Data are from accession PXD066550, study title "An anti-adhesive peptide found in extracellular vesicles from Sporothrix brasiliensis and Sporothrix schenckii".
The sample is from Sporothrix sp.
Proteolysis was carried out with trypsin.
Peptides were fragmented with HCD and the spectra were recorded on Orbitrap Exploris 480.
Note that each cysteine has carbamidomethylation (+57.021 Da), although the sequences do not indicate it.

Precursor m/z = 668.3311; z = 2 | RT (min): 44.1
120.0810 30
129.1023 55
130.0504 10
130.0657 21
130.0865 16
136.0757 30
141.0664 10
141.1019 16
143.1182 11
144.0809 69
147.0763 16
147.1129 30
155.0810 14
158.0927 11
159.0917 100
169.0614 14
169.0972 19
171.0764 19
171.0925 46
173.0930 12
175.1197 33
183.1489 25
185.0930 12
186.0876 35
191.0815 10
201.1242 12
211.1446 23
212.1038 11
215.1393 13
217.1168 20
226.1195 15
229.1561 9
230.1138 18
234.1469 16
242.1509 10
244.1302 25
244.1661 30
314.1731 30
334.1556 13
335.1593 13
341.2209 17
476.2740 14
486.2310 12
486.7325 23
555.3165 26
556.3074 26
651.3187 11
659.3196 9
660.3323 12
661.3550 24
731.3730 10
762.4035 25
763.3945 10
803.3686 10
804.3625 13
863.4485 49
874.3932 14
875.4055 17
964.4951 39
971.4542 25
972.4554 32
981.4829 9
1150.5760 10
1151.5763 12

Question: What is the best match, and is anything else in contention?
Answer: ANWTTTGQELSK
Posterior probability: 99%
Not ruled out: none in contention

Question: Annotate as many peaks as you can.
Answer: 129.1023 y1-H2O, 130.0865 y1-NH3, 147.1129 y1, 158.0927 a2, 159.0917 immonium W, 169.0614 b2-NH3, 186.0876 b2, 217.1168 y2-NH3, 234.1469 y2, 476.2740 y4, 661.3550 y6, 762.4035 y7, 863.4485 y8, 964.4951 y9, 1150.5760 y10, 1151.5763 y10 isotope

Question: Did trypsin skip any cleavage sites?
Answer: Zero.